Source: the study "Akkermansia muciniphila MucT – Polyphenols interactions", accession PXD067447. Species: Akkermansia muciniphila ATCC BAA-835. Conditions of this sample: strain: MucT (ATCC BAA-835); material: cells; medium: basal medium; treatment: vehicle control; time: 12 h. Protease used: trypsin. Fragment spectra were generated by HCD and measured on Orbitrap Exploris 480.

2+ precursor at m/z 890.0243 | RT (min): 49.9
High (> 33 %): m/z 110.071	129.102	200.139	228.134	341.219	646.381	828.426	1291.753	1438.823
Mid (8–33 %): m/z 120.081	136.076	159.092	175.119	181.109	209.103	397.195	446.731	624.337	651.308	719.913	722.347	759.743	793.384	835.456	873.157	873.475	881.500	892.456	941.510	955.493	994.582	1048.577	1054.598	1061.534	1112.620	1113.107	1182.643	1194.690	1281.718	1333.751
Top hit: NLIFPSLLFNKFGLR
How sure: near certain
Other candidates: none found
Mods: none; Elemental formula: C87H135N21O19; Monoisotopic mass: 1778.0243 Da; Explained intensity: 47%; Organism: Akkermansia muciniphila; Precursor neutral mass: 1778.034 Da; Order not fixed by the main ion series: N1-L2, S6-L7, F9-L14
Peak assignments:
  120.081 Imm-F
  175.119 y1
  200.139 a2
  228.134 b2
  341.219 b3
  646.381 y11 2+
  719.913 y12 2+
  881.500 y7
  994.582 y8
  1194.690 y10
  1291.753 y11
  1438.823 y12
Likely interfering peptide: HAEEALAAVLESIKEGVKESGKVQIIGFGTFATK [z=4] - b2 209.103, y6 624.337, b6 651.308, b7 722.347, b8 793.384, y8 828.426, b9 892.456, y9 941.510, y10 1054.598, y12 1281.718